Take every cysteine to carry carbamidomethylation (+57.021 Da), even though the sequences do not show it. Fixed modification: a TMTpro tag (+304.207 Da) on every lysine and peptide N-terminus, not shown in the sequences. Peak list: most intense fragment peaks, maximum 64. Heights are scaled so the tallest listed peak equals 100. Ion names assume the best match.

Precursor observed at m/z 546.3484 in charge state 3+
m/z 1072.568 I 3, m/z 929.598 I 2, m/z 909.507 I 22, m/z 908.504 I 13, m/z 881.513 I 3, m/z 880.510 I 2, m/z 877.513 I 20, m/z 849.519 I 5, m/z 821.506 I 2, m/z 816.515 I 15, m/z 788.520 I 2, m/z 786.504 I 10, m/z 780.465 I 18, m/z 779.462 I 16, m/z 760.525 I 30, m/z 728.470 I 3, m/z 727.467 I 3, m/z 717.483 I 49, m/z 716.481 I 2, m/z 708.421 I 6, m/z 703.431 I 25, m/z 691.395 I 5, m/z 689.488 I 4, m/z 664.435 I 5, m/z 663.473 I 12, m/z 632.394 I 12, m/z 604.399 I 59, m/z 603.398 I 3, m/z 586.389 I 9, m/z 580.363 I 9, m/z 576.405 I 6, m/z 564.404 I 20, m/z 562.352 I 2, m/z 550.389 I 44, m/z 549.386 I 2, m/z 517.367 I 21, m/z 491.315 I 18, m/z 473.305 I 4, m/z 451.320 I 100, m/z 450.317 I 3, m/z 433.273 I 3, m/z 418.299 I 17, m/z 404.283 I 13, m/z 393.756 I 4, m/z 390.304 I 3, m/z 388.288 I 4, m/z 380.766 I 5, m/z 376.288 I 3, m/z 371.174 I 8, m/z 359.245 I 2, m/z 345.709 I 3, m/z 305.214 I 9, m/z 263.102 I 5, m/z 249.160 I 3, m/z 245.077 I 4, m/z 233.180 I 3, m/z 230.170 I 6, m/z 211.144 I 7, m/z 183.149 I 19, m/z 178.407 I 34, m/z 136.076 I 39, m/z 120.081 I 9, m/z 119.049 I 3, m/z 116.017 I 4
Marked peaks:
ion	m/z
y1 +K	451.320
y2 +V	550.389
y3 +L	663.473
y4 +P	760.525
y4^2+	380.766
b1 +V	404.283
b2 +S	491.315
b3 +L	604.399
b4 +I	717.483
b5 +C	877.513
b2-18	473.305
b3-18	586.389
a1	376.288
a3	576.405
a4	689.488
a5	849.519
internal PL-28	183.149
internal PL	211.144
internal ICP	371.174
tag ion	305.214
Peptide matches:
1. VSLICPLVK - 99%
Calculated mass: 1636.0243 Da
Precursor error: -0.6 ppm
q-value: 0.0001
Neutral mass: 1636.023 Da
Order not shown by the fragments: none
Looks chimeric with: VLDAIIQEK (3+, m/z 546.34): b2 517.367, y2 580.363, b3 632.394, b4 703.431, y3 708.421, b5 816.515, y4 821.506, b6 929.598

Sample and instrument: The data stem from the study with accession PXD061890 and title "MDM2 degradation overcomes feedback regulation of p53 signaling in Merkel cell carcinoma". organism=Homo sapiens. Enzymatic digestion was performed using trypsin. Fragmentation was carried out by HCD, with Orbitrap Fusion Lumos as the instrument.